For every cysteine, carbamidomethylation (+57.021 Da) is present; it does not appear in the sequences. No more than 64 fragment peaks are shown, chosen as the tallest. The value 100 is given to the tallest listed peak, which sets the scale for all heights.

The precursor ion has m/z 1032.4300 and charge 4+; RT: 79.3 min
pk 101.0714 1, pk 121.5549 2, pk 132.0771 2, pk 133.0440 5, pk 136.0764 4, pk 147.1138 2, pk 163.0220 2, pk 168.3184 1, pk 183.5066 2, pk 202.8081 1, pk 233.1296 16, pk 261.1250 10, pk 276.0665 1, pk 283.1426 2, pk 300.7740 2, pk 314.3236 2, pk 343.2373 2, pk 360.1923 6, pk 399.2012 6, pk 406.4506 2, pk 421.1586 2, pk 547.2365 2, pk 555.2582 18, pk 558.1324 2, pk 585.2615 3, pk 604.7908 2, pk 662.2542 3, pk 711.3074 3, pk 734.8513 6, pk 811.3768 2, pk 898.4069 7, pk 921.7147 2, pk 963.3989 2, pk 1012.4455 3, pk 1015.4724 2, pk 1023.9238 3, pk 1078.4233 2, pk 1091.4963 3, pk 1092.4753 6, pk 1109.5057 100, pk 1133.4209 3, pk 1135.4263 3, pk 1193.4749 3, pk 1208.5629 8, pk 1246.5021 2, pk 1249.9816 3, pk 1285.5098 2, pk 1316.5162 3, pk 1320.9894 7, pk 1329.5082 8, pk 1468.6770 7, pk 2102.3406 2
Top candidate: IGDTCDNNQDIDEDGHQNNLDNCPYVPNANQADHDK with an M+1 precursor
Match confidence: 0.50
Alternatives: IGDTCDNNQDIDEDGHQNNLDN[Deamidated]CPYVPNANQADHDK, 0.20; IGDTCDNNQDIDEDGHQN[Deamidated]NLDNCPYVPNANQADHDK, 0.05; IGDTCDNNQDIDEDGHQNN[Deamidated]LDNCPYVPNANQADHDK, 0.05; anything else, 0.20
Protein's organism: Homo sapiens
Precursor neutral mass: 4125.691 Da (M+1 peak)
Interpreted peaks for the first candidate: {"imm Q": 101.0714, "imm C(cam)": 133.0440, "imm Y": 136.0764, "y1": 147.1138, "PY-CO internal": 233.1296, "PY internal": 261.1250, "CD internal": 276.0665, "PNA internal": 283.1426, "PYV internal": 360.1923, "y3": 399.2012, "CPY internal": 421.1586, "y10^2": 555.2582, "y5": 585.2615, "y11^2": 604.7908, "b6": 662.2542, "y13^2": 734.8513, "y8": 898.4069, "y9": 1012.4455, "b19^2": 1078.4233, "y10-H2O": 1091.4963, "y10-NH3": 1092.4753, "y10": 1109.5057, "b10": 1133.4209, "y11": 1208.5629, "b11": 1246.5021, "b23-NH3^2": 1320.9894, "b23^2": 1329.5082, "y13": 1468.6770}

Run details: The sample material stems from Homo sapiens. Conditions of this sample: strain: HMEC; material: cell line. Cleavage enzyme: trypsin. The spectra were recorded with HCD fragmentation.